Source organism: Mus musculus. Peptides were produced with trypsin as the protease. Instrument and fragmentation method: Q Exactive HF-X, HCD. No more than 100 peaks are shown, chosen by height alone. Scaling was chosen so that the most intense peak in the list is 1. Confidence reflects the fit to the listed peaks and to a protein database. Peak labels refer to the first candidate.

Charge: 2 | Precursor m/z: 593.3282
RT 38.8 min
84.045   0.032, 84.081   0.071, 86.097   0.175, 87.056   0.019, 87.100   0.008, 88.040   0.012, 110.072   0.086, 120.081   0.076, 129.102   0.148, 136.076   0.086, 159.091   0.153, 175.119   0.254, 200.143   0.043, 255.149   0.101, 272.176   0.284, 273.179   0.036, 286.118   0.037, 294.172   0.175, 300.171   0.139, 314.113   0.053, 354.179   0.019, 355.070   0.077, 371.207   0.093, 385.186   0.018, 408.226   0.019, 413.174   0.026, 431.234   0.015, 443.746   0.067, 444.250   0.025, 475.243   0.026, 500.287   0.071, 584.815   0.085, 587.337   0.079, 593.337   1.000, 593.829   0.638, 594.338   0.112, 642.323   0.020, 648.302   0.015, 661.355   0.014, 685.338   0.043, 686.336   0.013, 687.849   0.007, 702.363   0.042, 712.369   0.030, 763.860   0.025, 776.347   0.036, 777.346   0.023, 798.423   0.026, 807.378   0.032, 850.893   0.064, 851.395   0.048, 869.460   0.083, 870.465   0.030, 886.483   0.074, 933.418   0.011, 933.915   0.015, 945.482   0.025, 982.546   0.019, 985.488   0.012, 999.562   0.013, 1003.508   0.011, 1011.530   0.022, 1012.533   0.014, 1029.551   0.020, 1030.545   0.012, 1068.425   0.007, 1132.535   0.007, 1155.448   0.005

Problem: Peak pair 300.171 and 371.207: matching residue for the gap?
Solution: For a gap of 71.036, the match is alanine (A), with residue mass 71.037.

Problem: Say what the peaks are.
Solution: [(86.10, "Imm-L/I"), (87.06, "Imm-N"), (87.10, "Imm-L/I iso1"), (88.04, "Imm-D"), (159.09, "Imm-W"), (175.12, "y1"), (272.18, "a2"), (273.18, "a2 iso1"), (294.17, "y5^2+"), (300.17, "b2"), (371.21, "b3"), (408.23, "y7^2+"), (443.75, "y8^2+"), (444.25, "y8^2+ iso1"), (500.29, "y9^2+"), (584.82, "p-17^2+"), (587.34, "y5"), (685.34, "y6-17"), (686.34, "y6-17 iso1"), (702.36, "y6"), (798.42, "y7-17"), (869.46, "y8-17"), (870.47, "y8-17 iso1"), (886.48, "y8"), (982.55, "y9-17"), (999.56, "y9"), (1011.53, "b9"), (1012.53, "b9 iso1")]

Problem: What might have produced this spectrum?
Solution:
1. WLAIDANARR	0.99

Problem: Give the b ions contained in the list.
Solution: b2, b3 and b9.

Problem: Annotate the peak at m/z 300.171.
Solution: At m/z 300.171 the ion is b2, which denotes the first 2 residues (WL), charge 1+.